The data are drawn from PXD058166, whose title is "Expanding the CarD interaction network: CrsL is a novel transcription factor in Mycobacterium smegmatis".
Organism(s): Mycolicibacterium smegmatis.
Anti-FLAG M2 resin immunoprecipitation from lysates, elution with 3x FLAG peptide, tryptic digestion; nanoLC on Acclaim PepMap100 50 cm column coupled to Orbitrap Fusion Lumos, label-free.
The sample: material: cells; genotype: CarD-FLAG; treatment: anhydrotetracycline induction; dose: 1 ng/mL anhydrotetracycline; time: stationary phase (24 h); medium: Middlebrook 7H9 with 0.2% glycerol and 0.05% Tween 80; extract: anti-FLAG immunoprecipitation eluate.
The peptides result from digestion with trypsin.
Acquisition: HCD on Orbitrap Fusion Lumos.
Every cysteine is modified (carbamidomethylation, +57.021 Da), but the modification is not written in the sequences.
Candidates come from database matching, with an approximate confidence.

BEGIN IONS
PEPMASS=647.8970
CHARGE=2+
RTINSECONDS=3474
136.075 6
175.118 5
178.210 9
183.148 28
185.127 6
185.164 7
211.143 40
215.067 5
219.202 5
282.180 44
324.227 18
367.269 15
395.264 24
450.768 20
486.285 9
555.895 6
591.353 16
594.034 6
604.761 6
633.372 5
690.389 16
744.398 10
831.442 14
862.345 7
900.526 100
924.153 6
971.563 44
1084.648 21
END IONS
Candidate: LPIAPIGFIPTR (confidence 99%)
PTMs: none
Formula: C63H103N15O14
Calculated monoisotopic mass: 1293.7809 Da
Mass error: -1.1 ppm
Matched intensity: 83%
Cleavages seen: 7 of 11
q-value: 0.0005
Source protein: Homoserine dehydrogenase (MSMEG_4957, A0R221)
Position in protein: 341-352
Taxon: Mycolicibacterium smegmatis
Measured neutral mass: 1293.779 Da
Peaks accounted for: 175.118 y1, 633.372 y5, 690.389 y6, 900.526 y8, 450.768 y8^2+, 971.563 y9, 486.285 y9^2+, 1084.648 y10, 591.353 y11^2+, 211.143 b2, 324.227 b3, 395.264 b4, 183.148 a2, 367.269 a4, 185.127 int IA, 282.180 int PIA